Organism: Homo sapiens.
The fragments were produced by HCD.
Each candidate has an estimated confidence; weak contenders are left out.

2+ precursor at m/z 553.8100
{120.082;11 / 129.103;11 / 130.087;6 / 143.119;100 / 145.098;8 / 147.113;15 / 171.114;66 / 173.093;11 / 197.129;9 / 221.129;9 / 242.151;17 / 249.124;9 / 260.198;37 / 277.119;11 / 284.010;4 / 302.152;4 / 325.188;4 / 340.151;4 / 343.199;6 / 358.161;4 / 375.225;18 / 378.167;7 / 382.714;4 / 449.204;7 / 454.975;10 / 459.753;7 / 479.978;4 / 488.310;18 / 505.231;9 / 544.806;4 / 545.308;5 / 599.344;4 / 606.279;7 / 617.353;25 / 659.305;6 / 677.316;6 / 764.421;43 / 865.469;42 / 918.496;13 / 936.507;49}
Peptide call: GLATFEIDLK
Assignment confidence: 99%
Molecular formula: C51H83N11O16; Theoretical neutral mass: 1105.6019 Da; Error: +3.2 ppm; Matched intensity: 92%; Bonds covered: 8 of 9; Organism: Homo sapiens; Precursor neutral mass: 1105.605 Da; Residues whose order the peaks leave open: G1-L2
Matched peaks:
y(1)	147.11
y(2)	260.20
y(3)	375.23
y(4)	488.31
y(5)	617.35
y(6)	764.42
y(6)^2	382.71
y(7)	865.47
y(8)	936.51
b(2)	171.11
b(3)	242.15
b(4)	343.20
y(1)-H2O	129.10
y(1)-NH3	130.09
y(5)-H2O	599.34
y(8)-H2O	918.50
y(8)-H2O^2	459.75
b(4)-H2O	325.19
a(2)	143.12
precursor-H2O^2	544.81
int. AT-CO	145.10
int. AT	173.09
int. TF-CO	221.13
int. TF	249.12
int. FE	277.12
int. EID-H2O	340.15
int. EID	358.16
int. TFE	378.17
int. ATFE	449.20
int. FEID	505.23
F immonium	120.08
precursor-H2O^2 M+1	545.31